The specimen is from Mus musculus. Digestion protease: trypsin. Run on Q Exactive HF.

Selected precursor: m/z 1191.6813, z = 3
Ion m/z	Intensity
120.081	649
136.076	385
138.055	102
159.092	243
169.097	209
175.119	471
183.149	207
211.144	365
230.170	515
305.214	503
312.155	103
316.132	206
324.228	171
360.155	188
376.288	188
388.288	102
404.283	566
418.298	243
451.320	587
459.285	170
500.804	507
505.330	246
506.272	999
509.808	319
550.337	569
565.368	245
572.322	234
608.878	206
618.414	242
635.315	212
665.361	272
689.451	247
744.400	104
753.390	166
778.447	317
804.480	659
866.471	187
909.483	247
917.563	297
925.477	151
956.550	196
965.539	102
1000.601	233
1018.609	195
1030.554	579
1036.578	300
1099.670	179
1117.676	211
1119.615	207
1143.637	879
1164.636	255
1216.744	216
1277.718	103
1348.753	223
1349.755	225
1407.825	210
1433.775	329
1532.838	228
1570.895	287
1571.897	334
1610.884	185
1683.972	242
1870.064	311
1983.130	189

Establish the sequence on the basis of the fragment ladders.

The uncharged mass of the precursor at m/z 1191.6813 (3+) is 3572.022 Da.

y ladder, starting at 19.018 for water plus a proton, read from the C-terminus:
y1 175.119: +156.101 = R
y 506.272: +331.153 = an open gap
y 635.315: +129.043 = E
y 1407.825: +772.510 = an open gap
y 1570.895: +163.070 = Y
y 1683.972: +113.077 = L/I
y 1870.064: +186.092 = W
y 1983.130: +113.066 = L/I
Intact peptide (MH+) less the final y ion: 1589.90 = an open gap

b series, N-terminal residue first, counted from a proton (1.007):
b1 404.283: +403.276 = V with the terminal +304.21
b2 505.330: +101.047 = T
b3 618.414: +113.084 = L/I
b4 689.451: +71.037 = A
b5 804.480: +115.029 = D
b6 917.563: +113.083 = L/I
b7 1018.609: +101.046 = T
b8 1117.676: +99.067 = V
b9 1216.744: +99.068 = V

Joining the ladders at b 1216.744 and y 1983.130: 374.16 = an open gap

That gives [+304.2071]-VTLADLTVV<374.16>LWLY<772.510>E<331.153>R; these steps do not settle the rest. Mass does not tell L from I, so L stands for either.

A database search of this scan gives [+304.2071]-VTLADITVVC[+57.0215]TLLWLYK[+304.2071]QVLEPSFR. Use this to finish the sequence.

C[+57.0215]TL accounts for the 374.16 gap (calc. 374.162).
K[+304.2071]QVL accounts for the 772.510 gap (calc. 772.513).
PSF accounts for the 331.153 gap (calc. 331.153).
The whole peptide comes to 3572.034 Da, against 3572.022 measured.

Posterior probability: 0.99
Identified fragments: 175.119 = y1; 506.272 = y4; 635.315 = y5; 1407.825 = y9; 1570.895 = y10; 1683.972 = y11; 1870.064 = y12; 1983.130 = y13; 404.283 = b1; 505.330 = b2; 618.414 = b3; 689.451 = b4; 804.480 = b5; 917.563 = b6; 1018.609 = b7; 1117.676 = b8; 1216.744 = b9; 1000.601 = b7-H2O; 1099.670 = b8-H2O; 376.288 = a1; 120.081 = F immonium; 136.076 = Y immonium; 159.092 = W immonium; 305.214 = cleaved tag; 1571.897 = y10 M+1